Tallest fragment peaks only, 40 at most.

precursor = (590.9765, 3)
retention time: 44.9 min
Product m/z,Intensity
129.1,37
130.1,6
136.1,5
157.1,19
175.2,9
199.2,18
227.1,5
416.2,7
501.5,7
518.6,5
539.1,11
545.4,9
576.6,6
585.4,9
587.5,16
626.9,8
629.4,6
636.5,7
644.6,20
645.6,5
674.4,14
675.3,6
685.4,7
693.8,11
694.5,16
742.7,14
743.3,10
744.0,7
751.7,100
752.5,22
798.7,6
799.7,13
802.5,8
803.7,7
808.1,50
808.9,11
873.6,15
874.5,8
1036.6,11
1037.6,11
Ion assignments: [(175.2, "y1"), (416.2, "y4"), (545.4, "y5"), (674.4, "y6"), (802.5, "y7"), (873.6, "y8"), (1036.6, "y9"), (587.5, "y10++"), (644.6, "y11++"), (693.8, "y12++"), (751.7, "y13++"), (501.5, "y13+++"), (808.1, "y14++"), (539.1, "y14+++"), (157.1, "b1"), (129.1, "a1"), (136.1, "imm(Y)"), (675.3, "y6 13C"), (874.5, "y8 13C")]
Likeliest peptide: [Carbamyl]-LIDVNHYAKEEVAAR
Estimated probability: 0.90
Elemental formula: C77H123N23O25
Calculated mass: 1769.9060 Da
Mass error: +0.9 ppm
Intensity explained: 65%
Cleavages seen: 12 of 14
Protein: Spectrin alpha chain, non-erythrocytic 1 (Sptan1, P16546)
Protein's organism: Mus musculus
Observed mass: 1769.908 Da

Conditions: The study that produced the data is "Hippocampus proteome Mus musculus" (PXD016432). Sample origin: Mus musculus. The sample was digested using trypsin. Instrument: Orbitrap Fusion ETD (fragmentation by HCD). MS2 resolution: low (0.5 m/z tolerance).